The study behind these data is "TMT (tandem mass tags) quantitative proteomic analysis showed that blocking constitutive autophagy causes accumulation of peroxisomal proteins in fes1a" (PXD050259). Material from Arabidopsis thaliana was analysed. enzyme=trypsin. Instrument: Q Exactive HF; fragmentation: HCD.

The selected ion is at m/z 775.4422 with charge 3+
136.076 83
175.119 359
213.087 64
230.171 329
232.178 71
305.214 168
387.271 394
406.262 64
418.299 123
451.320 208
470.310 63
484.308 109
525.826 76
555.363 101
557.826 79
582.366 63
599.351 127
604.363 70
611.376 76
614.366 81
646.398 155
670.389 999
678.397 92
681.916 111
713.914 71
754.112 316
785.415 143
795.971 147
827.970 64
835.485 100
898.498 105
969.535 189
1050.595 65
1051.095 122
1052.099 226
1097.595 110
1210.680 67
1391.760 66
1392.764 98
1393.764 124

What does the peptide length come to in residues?
The peptide has 15 residues.

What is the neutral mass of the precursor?
With 1.00728 as the proton mass, (m/z − 1.00728) × 3 = 2323.305 Da.

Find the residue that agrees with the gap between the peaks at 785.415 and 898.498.
Observed 113.083, residue mass 113.084, matched to leucine or isoleucine (L/I).

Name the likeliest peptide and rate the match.
(tmtpro)-TK(tmtpro)EM(ox)IQAIDAPDIVR
Confidence: 0.99

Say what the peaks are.
670.39 -> y6, 387.27 -> y3, 175.12 -> y1, 754.11 -> precursor-CH4SO+++, 969.54 -> y9, 305.21 -> cleaved tag, 785.42 -> y7, 599.35 -> y5, 1097.60 -> y10, 484.31 -> b3++, 898.50 -> y8, 678.40 -> b6++, 614.37 -> b5++, 557.83 -> b4++, 713.91 -> b7++, 1210.68 -> y11, 213.09 -> PD internal, 406.26 -> b1, 827.97 -> b9++